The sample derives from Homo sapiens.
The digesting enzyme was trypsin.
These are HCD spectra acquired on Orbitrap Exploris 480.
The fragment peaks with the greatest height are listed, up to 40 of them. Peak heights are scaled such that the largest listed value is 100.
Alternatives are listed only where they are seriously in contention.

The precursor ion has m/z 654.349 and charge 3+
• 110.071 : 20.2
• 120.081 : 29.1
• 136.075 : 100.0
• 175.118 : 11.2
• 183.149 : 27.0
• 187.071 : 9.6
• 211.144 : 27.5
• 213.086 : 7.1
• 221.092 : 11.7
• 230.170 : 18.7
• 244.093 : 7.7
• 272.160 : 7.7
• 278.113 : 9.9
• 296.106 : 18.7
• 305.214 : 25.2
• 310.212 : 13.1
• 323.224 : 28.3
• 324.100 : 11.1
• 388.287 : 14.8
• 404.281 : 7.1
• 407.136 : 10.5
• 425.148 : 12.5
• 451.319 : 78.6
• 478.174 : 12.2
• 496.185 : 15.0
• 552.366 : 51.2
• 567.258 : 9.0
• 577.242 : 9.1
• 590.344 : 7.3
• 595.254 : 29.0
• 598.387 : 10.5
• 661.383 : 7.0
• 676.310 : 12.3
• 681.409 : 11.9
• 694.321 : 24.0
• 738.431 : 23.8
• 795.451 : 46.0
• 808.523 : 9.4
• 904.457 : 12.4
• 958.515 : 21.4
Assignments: 451.319 (y1) | 552.366 (y2) | 681.409 (y3) | 738.431 (y4) | 795.451 (y5) | 958.515 (y6) | 324.100 (b2) | 425.148 (b3) | 496.185 (b4) | 595.254 (b5) | 694.321 (b6) | 904.457 (b8) | 407.136 (b3-H2O) | 478.174 (b4-H2O) | 577.242 (b5-H2O) | 676.310 (b6-H2O) | 296.106 (a2) | 567.258 (a5) | 183.149 (internal PL-CO) | 187.071 (internal GE) | 211.144 (internal PL) | 221.092 (internal YG) | 244.093 (internal GGE) | 272.160 (internal TAV) | 278.113 (internal YGG) | 310.212 (internal VPL) | 136.075 (immonium Y) | 305.214 (intact tag)
Possible peptides:
- C(+57.02)YTAVVPLVYGGETK(+304.21) - confident
PTMs: carbamidomethylation on C1 and a TMTpro tag on K15 | Elemental formula: C83[13C]7H142N18[15N]2O26S | Theoretical neutral mass: 1960.0300 Da | Matched intensity: 79% | Backbone bonds with an ion: 12 of 14 | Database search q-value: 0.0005 | From protein: Immunoglobulin J chain (JCHAIN, P01591) | Protein's organism: Homo sapiens | Observed mass: 1960.025 Da | Residues the ladder does not order: C1-Y2, P7-L8